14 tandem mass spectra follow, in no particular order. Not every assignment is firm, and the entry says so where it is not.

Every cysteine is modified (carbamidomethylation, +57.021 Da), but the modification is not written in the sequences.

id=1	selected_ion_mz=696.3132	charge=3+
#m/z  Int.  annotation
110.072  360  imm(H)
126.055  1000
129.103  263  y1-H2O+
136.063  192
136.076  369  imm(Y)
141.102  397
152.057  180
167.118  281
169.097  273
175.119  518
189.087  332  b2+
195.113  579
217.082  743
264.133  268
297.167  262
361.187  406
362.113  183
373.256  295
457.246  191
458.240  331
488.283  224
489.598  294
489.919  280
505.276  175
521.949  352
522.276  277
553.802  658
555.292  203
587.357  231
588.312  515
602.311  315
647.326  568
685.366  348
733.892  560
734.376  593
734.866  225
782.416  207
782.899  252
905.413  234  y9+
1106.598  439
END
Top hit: TSSNGQLVGS[+79.9663]GIGDYATHGGK isolated at M+1 0.20; TSS[+79.9663]NGQLVGSGIGDYATHGGK isolated at M+1 0.15

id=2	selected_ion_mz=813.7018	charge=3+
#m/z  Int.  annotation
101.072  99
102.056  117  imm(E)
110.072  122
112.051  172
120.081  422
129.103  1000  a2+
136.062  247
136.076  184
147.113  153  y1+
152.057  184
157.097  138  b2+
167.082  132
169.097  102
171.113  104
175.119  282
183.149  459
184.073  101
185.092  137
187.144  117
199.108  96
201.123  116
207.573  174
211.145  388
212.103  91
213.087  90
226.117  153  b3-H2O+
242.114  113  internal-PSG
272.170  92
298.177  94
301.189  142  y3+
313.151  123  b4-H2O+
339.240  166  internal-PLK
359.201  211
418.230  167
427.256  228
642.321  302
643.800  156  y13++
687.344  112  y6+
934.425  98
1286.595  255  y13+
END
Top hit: VGSSEEGS[+79.9663]PLKPSGAATDDRDGPK isolated at M+2 0.30; VGS[+79.9663]SEEGSPLKPSGAATDDRDGPK isolated at M+2 0.20; VGSS[+79.9663]EEGSPLKPSGAATDDRDGPK isolated at M+2 0.10

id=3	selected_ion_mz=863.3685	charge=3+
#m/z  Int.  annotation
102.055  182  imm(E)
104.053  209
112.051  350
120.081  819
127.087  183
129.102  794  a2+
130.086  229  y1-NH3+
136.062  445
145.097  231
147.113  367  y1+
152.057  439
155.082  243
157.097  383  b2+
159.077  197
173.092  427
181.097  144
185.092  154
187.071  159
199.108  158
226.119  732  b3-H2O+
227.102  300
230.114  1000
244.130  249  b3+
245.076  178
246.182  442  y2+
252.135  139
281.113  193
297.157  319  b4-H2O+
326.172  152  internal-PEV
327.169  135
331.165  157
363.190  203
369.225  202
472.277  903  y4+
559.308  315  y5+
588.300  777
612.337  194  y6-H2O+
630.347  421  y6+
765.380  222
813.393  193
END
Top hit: GVSAPSSTTGVDADDDES[+79.9663]SVASPEVK isolated at M+1 0.45; GVSAPSSTTGVDADDDESS[+79.9663]VASPEVK isolated at M+1 0.35

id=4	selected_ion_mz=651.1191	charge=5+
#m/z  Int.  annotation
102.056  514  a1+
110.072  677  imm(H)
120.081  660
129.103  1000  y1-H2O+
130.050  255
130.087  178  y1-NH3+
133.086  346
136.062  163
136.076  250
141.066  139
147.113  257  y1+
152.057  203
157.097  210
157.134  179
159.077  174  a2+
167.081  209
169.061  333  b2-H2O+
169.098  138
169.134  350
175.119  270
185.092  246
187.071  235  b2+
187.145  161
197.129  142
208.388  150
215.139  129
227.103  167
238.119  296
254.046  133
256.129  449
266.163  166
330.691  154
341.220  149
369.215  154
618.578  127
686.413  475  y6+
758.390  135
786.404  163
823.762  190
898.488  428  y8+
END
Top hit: EGEPS[+79.9663]ALPVSSHGGSTKGDTIHKPDPLSLEK isolated at M+1 0.35; EGEPSALPVSS[+79.9663]HGGSTKGDTIHKPDPLSLEK isolated at M+1 0.05; EGEPSALPVS[+79.9663]SHGGSTKGDTIHKPDPLSLEK isolated at M+1 0.05

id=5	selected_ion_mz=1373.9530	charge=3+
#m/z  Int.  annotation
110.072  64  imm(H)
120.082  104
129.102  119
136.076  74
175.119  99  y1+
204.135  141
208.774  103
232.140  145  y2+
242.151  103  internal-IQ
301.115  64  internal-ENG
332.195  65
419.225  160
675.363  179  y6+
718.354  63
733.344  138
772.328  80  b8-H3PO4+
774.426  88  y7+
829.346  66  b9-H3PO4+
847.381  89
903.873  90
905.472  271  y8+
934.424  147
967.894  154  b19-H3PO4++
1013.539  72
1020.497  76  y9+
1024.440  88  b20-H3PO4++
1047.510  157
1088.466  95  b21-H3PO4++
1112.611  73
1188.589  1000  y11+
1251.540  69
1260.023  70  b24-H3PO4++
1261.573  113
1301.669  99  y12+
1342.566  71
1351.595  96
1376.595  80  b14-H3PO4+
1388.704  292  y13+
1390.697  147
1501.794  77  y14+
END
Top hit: SDS[+79.9663]DAASRGPPTHDENGEEIQTQNISIPADMVGCIIGR isolated at M+2 0.40; SDSDAAS[+79.9663]RGPPTHDENGEEIQTQNISIPADMVGCIIGR isolated at M+2 0.25; S[+79.9663]DSDAASRGPPTHDENGEEIQTQNISIPADMVGCIIGR isolated at M+2 0.25
Protein: KH domain RNA-binding protein (NCU06251, U9W326) | Organism: Neurospora crassa

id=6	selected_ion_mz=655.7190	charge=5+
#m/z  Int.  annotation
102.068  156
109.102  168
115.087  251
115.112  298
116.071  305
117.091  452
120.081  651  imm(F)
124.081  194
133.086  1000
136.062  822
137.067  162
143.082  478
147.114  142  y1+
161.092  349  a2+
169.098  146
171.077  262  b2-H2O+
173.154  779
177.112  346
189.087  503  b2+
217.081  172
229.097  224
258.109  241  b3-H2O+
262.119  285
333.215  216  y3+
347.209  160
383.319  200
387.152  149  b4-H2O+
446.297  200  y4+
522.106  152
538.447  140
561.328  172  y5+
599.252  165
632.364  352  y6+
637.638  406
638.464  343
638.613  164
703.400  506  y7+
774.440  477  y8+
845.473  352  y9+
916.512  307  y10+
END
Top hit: STSESTPT[+79.9663]PTTPAFAATATSAAGAVAAAAADLSVK isolated at M+2 0.25; STSEST[+79.9663]PTPTTPAFAATATSAAGAVAAAAADLSVK isolated at M+2 0.20; STSESTPTPTT[+79.9663]PAFAATATSAAGAVAAAAADLSVK isolated at M+2 0.15; STS[+79.9663]ESTPTPTTPAFAATATSAAGAVAAAAADLSVK isolated at M+2 0.05

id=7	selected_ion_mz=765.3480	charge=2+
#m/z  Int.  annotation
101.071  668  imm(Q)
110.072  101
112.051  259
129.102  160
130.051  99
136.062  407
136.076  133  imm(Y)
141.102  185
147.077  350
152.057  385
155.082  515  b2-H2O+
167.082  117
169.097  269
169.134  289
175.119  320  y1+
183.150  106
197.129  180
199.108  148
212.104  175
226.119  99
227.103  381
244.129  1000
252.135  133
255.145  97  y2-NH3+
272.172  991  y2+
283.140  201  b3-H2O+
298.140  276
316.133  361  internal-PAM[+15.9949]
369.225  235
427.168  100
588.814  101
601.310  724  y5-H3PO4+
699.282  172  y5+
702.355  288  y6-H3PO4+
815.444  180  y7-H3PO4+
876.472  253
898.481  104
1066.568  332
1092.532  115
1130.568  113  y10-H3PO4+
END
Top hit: ATQPAM[+15.9949]LTPYS[+79.9663]PR isolated at M+1 0.98
Modified residues: oxidation on M6 and phosphorylation on S11 | Explained intensity: 43% | Protein: C2H2-type domain-containing protein (NCU06487, Q7RYI7) | Organism: Neurospora crassa

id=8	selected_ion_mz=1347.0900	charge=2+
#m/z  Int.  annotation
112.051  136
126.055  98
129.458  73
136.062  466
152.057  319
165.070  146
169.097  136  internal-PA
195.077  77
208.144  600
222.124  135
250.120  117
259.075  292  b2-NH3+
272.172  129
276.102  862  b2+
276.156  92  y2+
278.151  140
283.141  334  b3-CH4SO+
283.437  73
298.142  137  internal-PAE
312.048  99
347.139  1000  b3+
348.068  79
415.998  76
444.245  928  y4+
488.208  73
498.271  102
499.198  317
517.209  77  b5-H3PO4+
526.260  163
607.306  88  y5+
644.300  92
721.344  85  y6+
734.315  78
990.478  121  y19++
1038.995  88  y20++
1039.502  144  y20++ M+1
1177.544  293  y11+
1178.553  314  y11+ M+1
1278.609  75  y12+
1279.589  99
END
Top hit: M[+15.9949]QAST[+79.9663]PPPAYSSVTPNASSNYPAEK isolated at M+2 0.60; M[+15.9949]QAS[+79.9663]TPPPAYSSVTPNASSNYPAEK isolated at M+2 0.20

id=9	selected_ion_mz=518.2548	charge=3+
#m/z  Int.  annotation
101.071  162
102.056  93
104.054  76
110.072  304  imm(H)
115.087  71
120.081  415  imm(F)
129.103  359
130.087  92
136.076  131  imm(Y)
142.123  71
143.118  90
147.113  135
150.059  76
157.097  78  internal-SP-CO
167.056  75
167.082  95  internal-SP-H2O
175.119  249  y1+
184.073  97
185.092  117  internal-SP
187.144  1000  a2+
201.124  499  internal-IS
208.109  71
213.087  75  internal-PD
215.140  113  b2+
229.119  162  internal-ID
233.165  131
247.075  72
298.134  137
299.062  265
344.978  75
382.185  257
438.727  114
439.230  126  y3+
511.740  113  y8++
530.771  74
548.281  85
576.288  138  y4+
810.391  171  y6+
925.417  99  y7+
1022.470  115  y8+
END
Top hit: TIDISPDSFHYTR isolated at M+1 0.99
Modified residues: none | Explained intensity: 60% | Protein: Aldehyde dehydrogenase (NCU03415, Q1K5E9) | Organism: Neurospora crassa

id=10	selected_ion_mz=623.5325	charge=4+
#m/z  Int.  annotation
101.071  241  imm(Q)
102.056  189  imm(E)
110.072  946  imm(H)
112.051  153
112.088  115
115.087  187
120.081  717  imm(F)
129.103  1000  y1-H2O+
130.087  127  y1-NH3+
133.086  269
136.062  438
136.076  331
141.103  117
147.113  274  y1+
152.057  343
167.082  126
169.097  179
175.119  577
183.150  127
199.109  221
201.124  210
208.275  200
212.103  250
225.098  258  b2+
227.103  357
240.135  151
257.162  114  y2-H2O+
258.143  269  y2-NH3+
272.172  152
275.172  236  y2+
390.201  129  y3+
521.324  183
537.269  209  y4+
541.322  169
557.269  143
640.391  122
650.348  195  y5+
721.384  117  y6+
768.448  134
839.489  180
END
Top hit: HSHTSKTGT[+79.9663]PNPEADQALFDQK isolated at M+2 0.40; HSHTS[+79.9663]KTGTPNPEADQALFDQK isolated at M+2 0.20; HSHT[+79.9663]SKTGTPNPEADQALFDQK isolated at M+2 0.10; HSHTSKT[+79.9663]GTPNPEADQALFDQK isolated at M+2 0.10

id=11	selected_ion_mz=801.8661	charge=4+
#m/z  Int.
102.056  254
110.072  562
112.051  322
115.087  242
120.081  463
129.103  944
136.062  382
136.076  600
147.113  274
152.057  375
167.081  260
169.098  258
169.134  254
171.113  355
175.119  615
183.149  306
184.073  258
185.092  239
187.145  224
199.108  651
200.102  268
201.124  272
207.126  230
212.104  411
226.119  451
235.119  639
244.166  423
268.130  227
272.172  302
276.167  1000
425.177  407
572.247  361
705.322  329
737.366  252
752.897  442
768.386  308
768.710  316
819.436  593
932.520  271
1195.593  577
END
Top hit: unassigned

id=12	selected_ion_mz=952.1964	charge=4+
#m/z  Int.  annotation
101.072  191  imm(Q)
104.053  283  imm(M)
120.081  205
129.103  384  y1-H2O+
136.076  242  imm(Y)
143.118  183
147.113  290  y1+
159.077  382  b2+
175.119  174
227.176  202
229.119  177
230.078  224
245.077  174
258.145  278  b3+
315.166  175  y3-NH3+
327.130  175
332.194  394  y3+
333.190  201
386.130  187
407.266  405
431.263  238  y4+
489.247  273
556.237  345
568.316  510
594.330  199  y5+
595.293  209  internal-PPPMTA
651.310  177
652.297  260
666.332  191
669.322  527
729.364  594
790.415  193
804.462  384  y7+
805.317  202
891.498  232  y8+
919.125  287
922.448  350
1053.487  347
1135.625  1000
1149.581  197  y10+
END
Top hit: SAVPPPMTAAQQM[+15.9949]PPPQS[+79.9663]PEMASGAVEESPLYVNAK isolated at M+2 0.30; SAVPPPM[+15.9949]TAAQQMPPPQS[+79.9663]PEMASGAVEESPLYVNAK isolated at M+2 0.25; SAVPPPMTAAQQMPPPQS[+79.9663]PEM[+15.9949]ASGAVEESPLYVNAK isolated at M+2 0.25; SAVPPPMT[+79.9663]AAQQMPPPQSPEM[+15.9949]ASGAVEESPLYVNAK isolated at M+2 0.05
Protein: Transcriptional activator HAP2 (NCU03033, Q7SGY4) | Organism: Neurospora crassa

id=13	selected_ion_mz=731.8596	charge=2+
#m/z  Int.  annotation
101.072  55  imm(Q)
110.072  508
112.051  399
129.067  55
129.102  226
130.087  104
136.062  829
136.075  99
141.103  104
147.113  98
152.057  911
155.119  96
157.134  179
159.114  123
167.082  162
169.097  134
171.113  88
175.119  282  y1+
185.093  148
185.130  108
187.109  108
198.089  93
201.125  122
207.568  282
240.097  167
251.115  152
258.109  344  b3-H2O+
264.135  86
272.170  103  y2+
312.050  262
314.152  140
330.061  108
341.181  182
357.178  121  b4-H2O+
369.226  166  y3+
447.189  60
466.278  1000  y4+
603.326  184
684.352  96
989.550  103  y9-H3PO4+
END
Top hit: SSTVALQQT[+79.9663]PPPR isolated at M+1 0.60; SST[+79.9663]VALQQTPPPR isolated at M+1 0.10; S[+79.9663]STVALQQTPPPR isolated at M+1 0.10; SS[+79.9663]TVALQQTPPPR isolated at M+1 0.05
Protein: Uncharacterized protein (NCU08420, Q7SBY8) | Organism: Neurospora crassa

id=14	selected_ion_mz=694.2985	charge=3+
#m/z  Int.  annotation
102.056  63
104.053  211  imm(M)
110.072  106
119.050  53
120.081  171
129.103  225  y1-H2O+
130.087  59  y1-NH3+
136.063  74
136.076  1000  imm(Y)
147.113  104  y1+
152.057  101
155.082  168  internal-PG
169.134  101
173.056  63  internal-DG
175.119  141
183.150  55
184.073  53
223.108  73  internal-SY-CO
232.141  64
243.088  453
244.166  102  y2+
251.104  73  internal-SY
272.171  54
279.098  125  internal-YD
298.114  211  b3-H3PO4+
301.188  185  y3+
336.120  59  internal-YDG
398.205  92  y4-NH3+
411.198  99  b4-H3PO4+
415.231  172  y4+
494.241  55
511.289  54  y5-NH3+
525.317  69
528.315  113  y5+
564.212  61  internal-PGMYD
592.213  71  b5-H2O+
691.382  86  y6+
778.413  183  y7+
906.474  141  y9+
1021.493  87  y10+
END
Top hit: NNS[+79.9663]ITPGMYDGASYLNGPK isolated at M+2 0.65; NNSIT[+79.9663]PGMYDGASYLNGPK isolated at M+2 0.15
Protein: Uncharacterized protein (NCU07238, Q7RWA8) | Organism: Neurospora crassa

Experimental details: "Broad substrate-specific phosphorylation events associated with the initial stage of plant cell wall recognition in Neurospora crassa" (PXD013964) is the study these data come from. organism=Neurospora crassa. The peptides result from digestion with trypsin. Run on Q Exactive.